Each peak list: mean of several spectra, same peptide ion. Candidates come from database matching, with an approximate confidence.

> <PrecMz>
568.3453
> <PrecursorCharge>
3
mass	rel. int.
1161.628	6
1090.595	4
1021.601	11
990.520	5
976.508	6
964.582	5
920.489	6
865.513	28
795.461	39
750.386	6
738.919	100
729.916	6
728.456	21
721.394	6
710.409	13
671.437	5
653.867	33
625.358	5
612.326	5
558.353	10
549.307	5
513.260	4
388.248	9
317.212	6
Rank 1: ILGLGDLGVHGIGIAIGK, probability 0.99
Modifications: none | Calculated mass: 1702.0141 Da | Explained intensity: 85% | Bond coverage: 13 of 17
Assignments:
- y3, 317.212
- y4, 388.248
- y6, 558.353
- y7, 671.437
- y8, 728.456
- y9, 865.513
- y10, 964.582
- y11, 1021.601
- y13(2+), 625.358
- y14(2+), 653.867
- y15(2+), 710.409
- y16(2+), 738.919
- y17(2+), 795.461
- y16-H2O(2+), 729.916

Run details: The biological material was derived from Zea mays. Spectra were acquired by CID fragmentation.